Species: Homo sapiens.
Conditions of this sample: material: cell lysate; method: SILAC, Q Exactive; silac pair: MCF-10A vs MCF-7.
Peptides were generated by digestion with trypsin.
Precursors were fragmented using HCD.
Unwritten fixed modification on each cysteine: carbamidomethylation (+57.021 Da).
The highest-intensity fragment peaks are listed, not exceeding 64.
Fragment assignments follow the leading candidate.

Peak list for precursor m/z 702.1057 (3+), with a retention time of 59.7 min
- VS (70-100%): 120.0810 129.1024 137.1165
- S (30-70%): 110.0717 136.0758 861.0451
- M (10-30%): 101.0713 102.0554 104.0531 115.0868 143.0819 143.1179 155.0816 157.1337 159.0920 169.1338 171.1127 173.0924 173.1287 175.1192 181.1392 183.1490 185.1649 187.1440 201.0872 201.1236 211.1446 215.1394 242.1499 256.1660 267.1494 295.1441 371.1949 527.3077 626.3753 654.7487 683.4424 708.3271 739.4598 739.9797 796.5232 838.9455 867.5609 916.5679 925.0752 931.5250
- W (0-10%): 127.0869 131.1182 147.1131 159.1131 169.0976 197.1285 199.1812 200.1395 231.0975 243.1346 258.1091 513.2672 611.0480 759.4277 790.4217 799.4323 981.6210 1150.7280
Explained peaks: 101.0713 imm. Q, 102.0554 imm. E, 110.0717 imm. H, 115.0868 a2, 143.0819 b2, 175.1192 y1, 256.1660 b3, 371.1949 LQE internal, 513.2672 b5, 527.3077 y4, 626.3753 y5, 654.7487 y17^3, 683.4424 y12^2, 739.4598 y6, 796.5232 y14^2, 861.0451 y15^2, 867.5609 y7, 916.5679 y16-17^2, 925.0752 y16^2, 981.6210 y17^2
Best hit: AALQELLSKGLIKLVSKHR
Assignment confidence: 0.99
Bond coverage: 10 of 18
Observed mass: 2103.295 Da
Order not fixed by the main ion series: S8-I12, S16-H18